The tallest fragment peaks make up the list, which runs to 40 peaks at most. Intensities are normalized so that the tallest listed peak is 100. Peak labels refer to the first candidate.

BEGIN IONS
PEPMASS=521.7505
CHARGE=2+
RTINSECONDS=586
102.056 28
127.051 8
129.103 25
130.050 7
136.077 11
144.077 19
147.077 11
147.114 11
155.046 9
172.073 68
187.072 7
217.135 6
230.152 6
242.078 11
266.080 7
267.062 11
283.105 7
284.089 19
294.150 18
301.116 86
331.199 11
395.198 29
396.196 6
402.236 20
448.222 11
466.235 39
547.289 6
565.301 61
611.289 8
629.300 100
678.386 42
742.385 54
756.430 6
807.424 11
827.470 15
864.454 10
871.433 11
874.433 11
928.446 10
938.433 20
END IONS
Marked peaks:
- imm. E, 102.056
- y1-H2O, 129.103
- imm. Y, 136.077
- a2, 144.077
- y1, 147.114
- b2-NH3, 155.046
- b2, 172.073
- int. GE, 187.072
- y2-CH4SO, 230.152
- b3-H2O, 283.105
- b3-NH3, 284.089
- y2, 294.150
- b3, 301.116
- y3-CH4SO, 331.199
- y3, 395.198
- y4-CH4SO, 402.236
- y4-H2O, 448.222
- y4, 466.235
- y5-CH4SO, 565.301
- y5-H2O, 611.289
- y5, 629.300
- y6-CH4SO, 678.386
- y6, 742.385
- y7-CH4SO, 807.424
- y8-CH4SO, 864.454
- y7, 871.433
- y8, 928.446
Peptide matches: {"NGEIYATM[Oxidation]K": 0.99}
Modified residues: oxidation on M8
Calculated mass: 1041.4801 Da
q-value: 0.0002
Precursor neutral mass: 1041.486 Da
Residues whose order the peaks leave open: none

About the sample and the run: Conditions of this sample: material: cells; genotype: wild type; treatment: electron donor: ethanol; dose: 20 mM; medium: sulfate basal medium with cobalt and vitamin B12; time: mid-exponential phase. The peptides result from digestion with trypsin. Acquisition details: instrument Orbitrap Exploris 480, fragmentation HCD.